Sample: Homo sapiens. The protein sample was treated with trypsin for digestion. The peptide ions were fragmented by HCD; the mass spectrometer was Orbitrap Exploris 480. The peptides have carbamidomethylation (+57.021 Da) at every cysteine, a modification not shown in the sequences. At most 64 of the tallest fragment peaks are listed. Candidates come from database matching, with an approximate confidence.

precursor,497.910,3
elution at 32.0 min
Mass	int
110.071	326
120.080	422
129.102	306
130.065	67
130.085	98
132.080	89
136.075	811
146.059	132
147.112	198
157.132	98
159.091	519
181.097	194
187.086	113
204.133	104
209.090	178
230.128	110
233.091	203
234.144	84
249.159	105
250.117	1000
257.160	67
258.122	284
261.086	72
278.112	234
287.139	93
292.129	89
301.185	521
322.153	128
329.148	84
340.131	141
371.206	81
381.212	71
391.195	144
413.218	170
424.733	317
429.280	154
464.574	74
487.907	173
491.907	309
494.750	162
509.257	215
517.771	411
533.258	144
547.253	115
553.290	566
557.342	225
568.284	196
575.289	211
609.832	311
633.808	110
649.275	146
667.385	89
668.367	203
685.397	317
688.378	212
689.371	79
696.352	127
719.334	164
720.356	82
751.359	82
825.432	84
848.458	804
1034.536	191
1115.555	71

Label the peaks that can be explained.
mz,ion
110.071,immonium H
120.080,immonium F
129.102,y(1)-H2O
130.085,y(1)-NH3
136.075,immonium Y
147.112,y(1)
209.090,b(2)-NH3
234.144,y(2)
340.131,b(3)-NH3
381.212,y(3)
413.218,y(7)++
491.907,p-H2O+++
494.750,y(8)++
547.253,b(9)-H2O++
568.284,y(9)++
575.289,y(5)
633.808,y(10)++
649.275,b(5)-H2O
688.378,y(6)
825.432,y(7)

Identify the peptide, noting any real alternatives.
#1 QPMFYHLGHFSK (0.99)

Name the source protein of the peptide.
Lysosomal acid glucosylceramidase (GBA1, P04062), residues 453 to 464.